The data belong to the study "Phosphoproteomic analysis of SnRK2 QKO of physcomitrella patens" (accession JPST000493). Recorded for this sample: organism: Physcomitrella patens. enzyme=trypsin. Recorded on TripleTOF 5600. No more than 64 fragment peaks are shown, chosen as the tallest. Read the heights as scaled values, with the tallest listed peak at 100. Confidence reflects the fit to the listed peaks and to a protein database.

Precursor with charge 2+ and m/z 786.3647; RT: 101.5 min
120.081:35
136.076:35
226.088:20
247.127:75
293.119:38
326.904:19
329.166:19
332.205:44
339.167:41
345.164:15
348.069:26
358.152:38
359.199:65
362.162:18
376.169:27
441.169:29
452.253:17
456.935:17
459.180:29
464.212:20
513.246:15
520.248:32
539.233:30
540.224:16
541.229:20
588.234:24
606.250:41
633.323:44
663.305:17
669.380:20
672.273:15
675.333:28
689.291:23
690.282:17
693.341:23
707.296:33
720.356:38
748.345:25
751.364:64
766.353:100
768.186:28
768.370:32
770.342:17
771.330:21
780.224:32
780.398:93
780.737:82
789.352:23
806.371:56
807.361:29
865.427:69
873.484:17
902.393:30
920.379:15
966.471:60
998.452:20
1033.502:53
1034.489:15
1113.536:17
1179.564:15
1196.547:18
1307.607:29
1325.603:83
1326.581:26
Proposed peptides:
  NENTFTVGGLYELD	0.99
Calculated monoisotopic mass: 1570.7151 Da
Precursor mass error: -0.2 ppm
Bond coverage: 7 of 13
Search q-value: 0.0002
Peak identities:
120.081:35 [immonium F]
136.076:35 [immonium Y]
226.088:20 [unknown]
247.127:75 [y2]
293.119:38 [unknown]
326.904:19 [unknown]
329.166:19 [unknown]
332.205:44 [unknown]
339.167:41 [unknown]
345.164:15 [unknown]
348.069:26 [unknown]
358.152:38 [y3-H2O]
359.199:65 [unknown]
362.162:18 [unknown]
376.169:27 [y3]
441.169:29 [b4-H2O]
452.253:17 [unknown]
456.935:17 [unknown]
459.180:29 [b4]
464.212:20 [int. NTFT]
513.246:15 [unknown]
520.248:32 [unknown]
539.233:30 [y4]
540.224:16 [unknown]
541.229:20 [unknown]
588.234:24 [b5-H2O]
606.250:41 [b5]
633.323:44 [unknown]
663.305:17 [unknown]
669.380:20 [unknown]
672.273:15 [unknown]
675.333:28 [unknown]
689.291:23 [b6-H2O]
690.282:17 [unknown]
693.341:23 [unknown]
707.296:33 [b6]
720.356:38 [unknown]
748.345:25 [y7-H2O]
751.364:64 [unknown]
766.353:100 [y7]
768.186:28 [unknown]
768.370:32 [unknown]
770.342:17 [unknown]
771.330:21 [unknown]
780.224:32 [unknown]
780.398:93 [unknown]
780.737:82 [unknown]
789.352:23 [unknown]
806.371:56 [b7]
807.361:29 [unknown]
865.427:69 [y8]
873.484:17 [unknown]
902.393:30 [b9-H2O]
920.379:15 [unknown]
966.471:60 [y9]
998.452:20 [unknown]
1033.502:53 [b10]
1034.489:15 [unknown]
1113.536:17 [y10]
1179.564:15 [unknown]
1196.547:18 [b11]
1307.607:29 [unknown]
1325.603:83 [b12]
1326.581:26 [unknown]